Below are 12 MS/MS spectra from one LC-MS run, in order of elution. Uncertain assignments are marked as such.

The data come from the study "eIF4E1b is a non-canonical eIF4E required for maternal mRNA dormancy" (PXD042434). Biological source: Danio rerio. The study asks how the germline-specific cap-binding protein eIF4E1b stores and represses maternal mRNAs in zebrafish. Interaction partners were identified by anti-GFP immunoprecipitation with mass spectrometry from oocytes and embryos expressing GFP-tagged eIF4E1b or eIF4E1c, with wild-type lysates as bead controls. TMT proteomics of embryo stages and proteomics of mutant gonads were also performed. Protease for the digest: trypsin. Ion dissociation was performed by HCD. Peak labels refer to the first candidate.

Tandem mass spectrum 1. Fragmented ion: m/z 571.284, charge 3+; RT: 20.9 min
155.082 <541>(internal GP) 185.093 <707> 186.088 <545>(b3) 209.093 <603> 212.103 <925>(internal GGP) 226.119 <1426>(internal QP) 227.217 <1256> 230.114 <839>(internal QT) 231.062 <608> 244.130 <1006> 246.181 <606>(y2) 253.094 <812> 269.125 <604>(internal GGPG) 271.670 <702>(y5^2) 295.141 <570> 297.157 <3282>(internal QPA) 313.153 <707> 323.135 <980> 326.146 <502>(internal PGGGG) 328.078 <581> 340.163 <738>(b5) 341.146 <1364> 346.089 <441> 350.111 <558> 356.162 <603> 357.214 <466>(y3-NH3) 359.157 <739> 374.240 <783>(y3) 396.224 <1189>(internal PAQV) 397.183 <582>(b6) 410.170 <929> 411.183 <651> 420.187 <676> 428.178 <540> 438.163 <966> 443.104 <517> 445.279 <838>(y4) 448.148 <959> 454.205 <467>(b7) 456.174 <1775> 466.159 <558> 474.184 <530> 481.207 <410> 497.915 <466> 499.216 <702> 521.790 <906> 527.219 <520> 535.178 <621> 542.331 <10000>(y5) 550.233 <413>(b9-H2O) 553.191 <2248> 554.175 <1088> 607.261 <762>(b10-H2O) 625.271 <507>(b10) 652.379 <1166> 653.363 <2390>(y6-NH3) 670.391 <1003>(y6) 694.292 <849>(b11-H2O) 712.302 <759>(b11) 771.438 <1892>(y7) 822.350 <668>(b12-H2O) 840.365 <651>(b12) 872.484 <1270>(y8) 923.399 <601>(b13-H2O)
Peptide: AGGPGGGGGGSQTTQPAQVK
Probability correct: 99%
Mods: none; Elemental formula: C69H114N24O27; Explained intensity: 57%; From protein: Probable ATP-dependent RNA helicase DDX6 (ddx6, A0AC58HUN9); Organism: Danio rerio; Measured neutral mass: 1710.830 Da; Residues whose order the peaks leave open: A1-G3, P4-G5, V19-K20

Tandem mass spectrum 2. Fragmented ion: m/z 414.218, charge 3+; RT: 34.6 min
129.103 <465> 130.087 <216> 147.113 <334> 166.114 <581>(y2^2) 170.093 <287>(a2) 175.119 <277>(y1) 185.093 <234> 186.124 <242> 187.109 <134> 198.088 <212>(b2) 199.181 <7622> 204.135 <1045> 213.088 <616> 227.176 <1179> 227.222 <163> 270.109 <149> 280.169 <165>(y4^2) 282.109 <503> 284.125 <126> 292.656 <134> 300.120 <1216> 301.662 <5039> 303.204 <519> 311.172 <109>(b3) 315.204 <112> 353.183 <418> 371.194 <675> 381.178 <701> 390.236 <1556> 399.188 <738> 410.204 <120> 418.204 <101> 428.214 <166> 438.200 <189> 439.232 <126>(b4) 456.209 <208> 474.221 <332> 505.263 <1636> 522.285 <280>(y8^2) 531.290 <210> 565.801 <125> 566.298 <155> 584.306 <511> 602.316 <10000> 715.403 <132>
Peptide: QS(-h2o)LQNELDRR
Probability correct: 30%
Measured neutral mass: 1239.632 Da

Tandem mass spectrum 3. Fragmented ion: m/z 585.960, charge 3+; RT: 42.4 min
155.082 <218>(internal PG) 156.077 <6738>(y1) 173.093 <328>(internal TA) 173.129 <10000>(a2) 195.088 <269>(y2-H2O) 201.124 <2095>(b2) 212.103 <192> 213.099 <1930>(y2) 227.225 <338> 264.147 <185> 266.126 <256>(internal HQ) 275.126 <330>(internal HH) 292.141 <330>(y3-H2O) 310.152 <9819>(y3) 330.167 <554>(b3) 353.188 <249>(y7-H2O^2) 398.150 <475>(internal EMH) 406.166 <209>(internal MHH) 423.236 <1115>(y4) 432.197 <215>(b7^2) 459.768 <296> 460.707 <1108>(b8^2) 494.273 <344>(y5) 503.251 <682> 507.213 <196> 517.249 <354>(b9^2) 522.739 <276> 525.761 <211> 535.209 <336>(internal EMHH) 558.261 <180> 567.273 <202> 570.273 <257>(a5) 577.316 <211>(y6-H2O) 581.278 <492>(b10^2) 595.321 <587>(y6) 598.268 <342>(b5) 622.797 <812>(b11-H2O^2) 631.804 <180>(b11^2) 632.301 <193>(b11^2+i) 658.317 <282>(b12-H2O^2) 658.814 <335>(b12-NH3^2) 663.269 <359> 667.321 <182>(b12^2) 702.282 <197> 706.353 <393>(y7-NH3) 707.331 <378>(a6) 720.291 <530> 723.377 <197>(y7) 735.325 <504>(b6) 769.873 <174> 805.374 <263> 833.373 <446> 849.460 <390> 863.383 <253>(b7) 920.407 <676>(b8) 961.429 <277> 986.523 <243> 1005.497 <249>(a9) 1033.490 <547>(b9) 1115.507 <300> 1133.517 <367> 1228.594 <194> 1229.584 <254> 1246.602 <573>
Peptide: SIEMHHQGLQTALPGH
Probability correct: 99%
Mods: none; Elemental formula: C75H118N24O23S; Explained intensity: 86%; From protein: Elongation factor 1-alpha (eef1a1l3, Q7ZWA1); Organism: Danio rerio; Measured neutral mass: 1754.858 Da; Residues whose order the peaks leave open: S1-I2, M4-H5

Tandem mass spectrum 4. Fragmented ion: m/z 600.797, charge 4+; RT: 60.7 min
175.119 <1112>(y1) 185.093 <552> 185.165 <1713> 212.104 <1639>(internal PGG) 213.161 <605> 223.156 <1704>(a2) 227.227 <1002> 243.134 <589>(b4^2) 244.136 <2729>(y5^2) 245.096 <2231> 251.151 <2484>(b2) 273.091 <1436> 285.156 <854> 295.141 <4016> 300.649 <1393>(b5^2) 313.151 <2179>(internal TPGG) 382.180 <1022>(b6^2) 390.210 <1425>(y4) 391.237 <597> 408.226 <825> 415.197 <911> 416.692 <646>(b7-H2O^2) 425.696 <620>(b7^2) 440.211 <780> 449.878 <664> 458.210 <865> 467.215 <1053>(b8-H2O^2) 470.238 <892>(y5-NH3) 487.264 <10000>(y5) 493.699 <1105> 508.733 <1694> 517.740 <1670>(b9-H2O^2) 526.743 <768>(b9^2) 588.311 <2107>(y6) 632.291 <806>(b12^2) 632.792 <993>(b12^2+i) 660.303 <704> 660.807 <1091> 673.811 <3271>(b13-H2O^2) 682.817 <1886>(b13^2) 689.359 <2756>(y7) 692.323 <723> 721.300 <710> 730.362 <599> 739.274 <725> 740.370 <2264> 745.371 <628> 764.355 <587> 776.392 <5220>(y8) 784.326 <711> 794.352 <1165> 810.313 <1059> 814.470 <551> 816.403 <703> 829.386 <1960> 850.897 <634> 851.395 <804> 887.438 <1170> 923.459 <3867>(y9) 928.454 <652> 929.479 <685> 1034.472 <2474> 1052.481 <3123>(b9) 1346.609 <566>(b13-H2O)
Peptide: HLPHDYSTTPGGTLFSTTPGGTR
Probability correct: 99%
Mods: none; Elemental formula: C105H158N30O35; Explained intensity: 58%; From protein: Eukaryotic translation initiation factor 4E-binding protein 1 (eif4ebp1, Q6PFS8); Organism: Danio rerio; Measured neutral mass: 2399.159 Da; Residues whose order the peaks leave open: H1-L2, P3-H4, P10-G12, G20-T22

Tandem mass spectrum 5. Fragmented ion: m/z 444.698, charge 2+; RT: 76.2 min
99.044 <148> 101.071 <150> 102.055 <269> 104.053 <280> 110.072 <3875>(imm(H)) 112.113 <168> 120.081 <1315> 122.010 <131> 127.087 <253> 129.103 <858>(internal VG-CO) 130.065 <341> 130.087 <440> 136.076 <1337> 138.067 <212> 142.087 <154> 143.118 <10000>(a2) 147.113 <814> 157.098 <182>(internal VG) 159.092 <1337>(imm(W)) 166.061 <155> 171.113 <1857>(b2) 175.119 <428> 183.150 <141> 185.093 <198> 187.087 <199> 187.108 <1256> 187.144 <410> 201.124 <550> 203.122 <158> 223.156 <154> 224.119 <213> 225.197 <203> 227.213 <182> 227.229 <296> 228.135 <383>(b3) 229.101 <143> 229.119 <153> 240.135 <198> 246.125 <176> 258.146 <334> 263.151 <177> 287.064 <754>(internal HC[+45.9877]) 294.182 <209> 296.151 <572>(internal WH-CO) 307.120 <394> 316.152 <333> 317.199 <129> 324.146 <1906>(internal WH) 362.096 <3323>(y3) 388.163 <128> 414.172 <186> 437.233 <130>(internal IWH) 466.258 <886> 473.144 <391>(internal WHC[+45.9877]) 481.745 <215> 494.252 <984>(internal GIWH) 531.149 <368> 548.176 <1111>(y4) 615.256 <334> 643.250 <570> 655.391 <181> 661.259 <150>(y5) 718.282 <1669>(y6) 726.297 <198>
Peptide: AVGIWHC[+45.9877]G
Probability correct: 45%
Measured neutral mass: 887.381 Da

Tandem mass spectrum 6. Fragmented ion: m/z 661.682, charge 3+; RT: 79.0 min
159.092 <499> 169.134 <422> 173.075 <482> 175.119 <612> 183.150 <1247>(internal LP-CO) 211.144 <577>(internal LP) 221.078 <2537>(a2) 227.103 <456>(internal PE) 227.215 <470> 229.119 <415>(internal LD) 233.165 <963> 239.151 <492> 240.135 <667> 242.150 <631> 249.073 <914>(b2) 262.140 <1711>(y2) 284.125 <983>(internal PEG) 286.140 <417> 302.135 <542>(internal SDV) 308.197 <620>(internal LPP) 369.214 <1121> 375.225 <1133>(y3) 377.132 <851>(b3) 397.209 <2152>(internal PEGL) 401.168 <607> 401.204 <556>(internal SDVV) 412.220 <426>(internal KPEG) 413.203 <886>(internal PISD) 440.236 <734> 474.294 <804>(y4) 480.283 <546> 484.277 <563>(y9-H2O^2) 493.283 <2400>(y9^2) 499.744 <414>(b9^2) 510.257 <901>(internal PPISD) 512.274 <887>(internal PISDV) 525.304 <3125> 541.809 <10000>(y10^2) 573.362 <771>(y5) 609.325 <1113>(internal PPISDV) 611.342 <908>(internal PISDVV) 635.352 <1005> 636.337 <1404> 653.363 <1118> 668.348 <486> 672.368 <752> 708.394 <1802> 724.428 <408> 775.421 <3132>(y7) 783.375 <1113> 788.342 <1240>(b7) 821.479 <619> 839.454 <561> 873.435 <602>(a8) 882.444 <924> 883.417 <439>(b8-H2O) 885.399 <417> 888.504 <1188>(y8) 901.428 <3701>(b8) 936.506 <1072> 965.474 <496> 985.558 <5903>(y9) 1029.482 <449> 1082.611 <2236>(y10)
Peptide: C[+45.9877]VQKPEGLPPISDVVLDK
Probability correct: 90%
Measured neutral mass: 1982.024 Da

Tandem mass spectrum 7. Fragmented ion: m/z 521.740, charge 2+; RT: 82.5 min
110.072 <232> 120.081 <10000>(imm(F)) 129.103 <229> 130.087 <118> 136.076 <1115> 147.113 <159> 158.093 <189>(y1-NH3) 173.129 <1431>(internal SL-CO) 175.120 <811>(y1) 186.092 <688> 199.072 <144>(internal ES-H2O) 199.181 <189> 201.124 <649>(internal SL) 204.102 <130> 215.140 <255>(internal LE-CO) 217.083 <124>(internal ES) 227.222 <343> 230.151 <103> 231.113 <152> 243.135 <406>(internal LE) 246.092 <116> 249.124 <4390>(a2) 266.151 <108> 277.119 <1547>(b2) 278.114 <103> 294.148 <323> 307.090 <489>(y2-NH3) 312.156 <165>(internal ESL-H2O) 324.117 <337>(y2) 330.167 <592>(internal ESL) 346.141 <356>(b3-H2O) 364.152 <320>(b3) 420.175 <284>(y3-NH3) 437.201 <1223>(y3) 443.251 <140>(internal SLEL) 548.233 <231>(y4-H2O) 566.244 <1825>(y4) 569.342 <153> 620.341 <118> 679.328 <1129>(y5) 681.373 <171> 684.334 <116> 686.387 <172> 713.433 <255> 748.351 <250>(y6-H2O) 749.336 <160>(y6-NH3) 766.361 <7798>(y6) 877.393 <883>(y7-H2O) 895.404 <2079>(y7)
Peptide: FESLELC[+45.9877]R
Probability correct: 90%
Measured neutral mass: 1041.465 Da

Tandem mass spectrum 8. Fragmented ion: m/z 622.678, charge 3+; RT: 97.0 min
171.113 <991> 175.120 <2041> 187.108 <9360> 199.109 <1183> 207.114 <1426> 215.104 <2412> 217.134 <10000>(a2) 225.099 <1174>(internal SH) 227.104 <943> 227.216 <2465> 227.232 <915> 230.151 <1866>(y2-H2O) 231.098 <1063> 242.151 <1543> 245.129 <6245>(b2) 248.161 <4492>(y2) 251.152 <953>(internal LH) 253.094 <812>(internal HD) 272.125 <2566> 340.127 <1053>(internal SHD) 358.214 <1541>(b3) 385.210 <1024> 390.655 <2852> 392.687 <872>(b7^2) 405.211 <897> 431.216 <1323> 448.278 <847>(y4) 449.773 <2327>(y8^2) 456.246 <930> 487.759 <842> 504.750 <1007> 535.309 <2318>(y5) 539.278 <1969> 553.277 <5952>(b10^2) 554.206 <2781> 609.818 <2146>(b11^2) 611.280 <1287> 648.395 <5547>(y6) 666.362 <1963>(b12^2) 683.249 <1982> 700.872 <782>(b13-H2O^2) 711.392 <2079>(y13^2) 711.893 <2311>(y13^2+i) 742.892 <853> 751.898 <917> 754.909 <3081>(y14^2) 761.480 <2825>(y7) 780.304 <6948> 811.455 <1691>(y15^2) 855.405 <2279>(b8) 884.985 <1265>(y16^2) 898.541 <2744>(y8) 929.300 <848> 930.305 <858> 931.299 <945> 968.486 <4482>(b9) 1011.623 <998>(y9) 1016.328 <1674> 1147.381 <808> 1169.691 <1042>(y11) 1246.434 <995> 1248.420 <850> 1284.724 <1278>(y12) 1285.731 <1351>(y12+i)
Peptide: PFLSHDSALHILSTVTK
Probability correct: 99%
Mods: none; Elemental formula: C85H136N22O25; Explained intensity: 57%; From protein: PAT1 homolog 2 (patl2, E7FAC4); Organism: Danio rerio; Measured neutral mass: 1865.012 Da; Residues whose order the peaks leave open: T14-V15, T16-K17

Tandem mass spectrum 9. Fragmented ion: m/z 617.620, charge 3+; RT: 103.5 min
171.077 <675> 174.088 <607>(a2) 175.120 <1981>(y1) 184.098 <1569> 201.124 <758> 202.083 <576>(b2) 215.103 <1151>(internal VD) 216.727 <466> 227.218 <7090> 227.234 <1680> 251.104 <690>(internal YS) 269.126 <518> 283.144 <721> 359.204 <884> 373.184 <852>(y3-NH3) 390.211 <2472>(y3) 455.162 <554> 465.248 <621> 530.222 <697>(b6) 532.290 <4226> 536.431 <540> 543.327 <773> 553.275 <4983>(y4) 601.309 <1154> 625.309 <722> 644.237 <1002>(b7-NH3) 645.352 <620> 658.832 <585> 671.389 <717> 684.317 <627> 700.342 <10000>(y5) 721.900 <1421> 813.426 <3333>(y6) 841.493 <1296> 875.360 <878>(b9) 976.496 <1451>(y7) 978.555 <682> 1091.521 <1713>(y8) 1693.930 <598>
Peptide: NSEGAAMVDYIFYSQR
Probability correct: 99%
Mods: none; Elemental formula: C81H119N21O27S; Explained intensity: 52%; From protein: Protein angel homolog 1 (angel1, A0A8M9Q6S3); Organism: Danio rerio; Measured neutral mass: 1849.838 Da; Residues whose order the peaks leave open: N1-S2, E3-A6, M7-V8, S14-Q15

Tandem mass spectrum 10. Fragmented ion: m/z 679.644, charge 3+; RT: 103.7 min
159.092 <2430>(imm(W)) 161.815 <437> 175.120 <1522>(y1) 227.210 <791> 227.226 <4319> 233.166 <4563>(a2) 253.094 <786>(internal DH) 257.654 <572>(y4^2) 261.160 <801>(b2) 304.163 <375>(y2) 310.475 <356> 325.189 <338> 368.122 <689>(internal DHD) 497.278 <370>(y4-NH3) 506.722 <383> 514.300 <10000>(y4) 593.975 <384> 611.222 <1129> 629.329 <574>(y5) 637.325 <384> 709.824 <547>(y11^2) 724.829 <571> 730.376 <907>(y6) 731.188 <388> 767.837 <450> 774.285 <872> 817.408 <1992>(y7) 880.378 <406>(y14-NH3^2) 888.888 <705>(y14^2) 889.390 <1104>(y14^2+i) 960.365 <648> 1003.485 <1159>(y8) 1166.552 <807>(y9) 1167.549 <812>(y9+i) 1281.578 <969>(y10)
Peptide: FLGWDHDYWSTDPLER
Probability correct: 99%
Mods: none; Elemental formula: C95H125N23O28; Explained intensity: 74%; From protein: Gelsolin (gsna, A0A8M9P366); Organism: Danio rerio; Measured neutral mass: 2035.910 Da; Residues whose order the peaks leave open: F1-L2, G3-D5, P13-L14

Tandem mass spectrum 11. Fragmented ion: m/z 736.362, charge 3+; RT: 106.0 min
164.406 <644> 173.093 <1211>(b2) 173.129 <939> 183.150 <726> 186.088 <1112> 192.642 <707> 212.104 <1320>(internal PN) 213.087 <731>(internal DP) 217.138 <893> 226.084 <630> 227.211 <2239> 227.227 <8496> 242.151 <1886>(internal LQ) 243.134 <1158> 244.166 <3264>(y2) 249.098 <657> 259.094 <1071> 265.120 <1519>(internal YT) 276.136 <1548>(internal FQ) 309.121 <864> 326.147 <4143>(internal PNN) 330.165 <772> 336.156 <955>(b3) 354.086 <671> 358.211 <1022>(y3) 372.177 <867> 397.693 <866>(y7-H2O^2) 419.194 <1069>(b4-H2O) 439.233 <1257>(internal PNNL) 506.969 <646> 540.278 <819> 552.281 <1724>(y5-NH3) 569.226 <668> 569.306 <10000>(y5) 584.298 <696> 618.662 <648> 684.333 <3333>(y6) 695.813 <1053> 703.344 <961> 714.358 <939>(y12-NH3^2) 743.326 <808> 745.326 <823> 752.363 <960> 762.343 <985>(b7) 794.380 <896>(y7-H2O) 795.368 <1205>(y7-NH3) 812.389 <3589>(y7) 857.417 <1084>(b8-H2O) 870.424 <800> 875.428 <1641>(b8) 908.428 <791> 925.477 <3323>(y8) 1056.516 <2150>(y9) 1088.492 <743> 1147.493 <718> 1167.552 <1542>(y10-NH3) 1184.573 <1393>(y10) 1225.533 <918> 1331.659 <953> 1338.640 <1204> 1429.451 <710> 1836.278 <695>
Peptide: TAYTPNNLFQMLQDPNNPK selected as M+1
Probability correct: 99%
Mods: none; Elemental formula: C97H148N26O31S; Explained intensity: 59%; From protein: Protein kinase C-binding protein 1,-like (prkcbp1l, F1QYK7); Organism: Danio rerio; Measured neutral mass: 2206.064 Da (M+1 peak); Residues whose order the peaks leave open: T1-A2, T4-N7, P15-N16, P18-K19

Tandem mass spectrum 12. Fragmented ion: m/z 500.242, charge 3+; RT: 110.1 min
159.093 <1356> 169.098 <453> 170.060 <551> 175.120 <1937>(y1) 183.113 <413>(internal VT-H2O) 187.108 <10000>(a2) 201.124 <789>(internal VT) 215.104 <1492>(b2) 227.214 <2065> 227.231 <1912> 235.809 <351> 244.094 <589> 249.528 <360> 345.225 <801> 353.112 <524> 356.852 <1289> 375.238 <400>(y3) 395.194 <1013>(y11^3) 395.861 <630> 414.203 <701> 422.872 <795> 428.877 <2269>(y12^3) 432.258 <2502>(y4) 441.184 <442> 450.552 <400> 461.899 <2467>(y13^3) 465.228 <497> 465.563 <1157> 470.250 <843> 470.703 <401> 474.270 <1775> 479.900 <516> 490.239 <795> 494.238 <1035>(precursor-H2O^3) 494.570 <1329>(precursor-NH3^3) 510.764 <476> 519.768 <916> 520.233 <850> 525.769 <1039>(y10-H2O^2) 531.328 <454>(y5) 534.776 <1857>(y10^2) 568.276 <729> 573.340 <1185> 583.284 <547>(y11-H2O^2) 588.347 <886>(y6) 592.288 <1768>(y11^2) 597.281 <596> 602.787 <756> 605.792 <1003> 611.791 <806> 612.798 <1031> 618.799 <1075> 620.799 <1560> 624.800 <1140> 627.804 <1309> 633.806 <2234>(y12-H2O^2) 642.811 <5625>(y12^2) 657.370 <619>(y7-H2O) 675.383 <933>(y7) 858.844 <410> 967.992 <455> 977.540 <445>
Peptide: DVTDEILSGVGLSR plus a calcium ion in place of two protons (+37.947 Da), site not determined
Probability correct: 90%
From protein: Eukaryotic translation initiation factor 4 gamma 3 isoform X1 (eif4g3b, A0AC58IL91); Organism: Danio rerio; Measured neutral mass: 1497.704 Da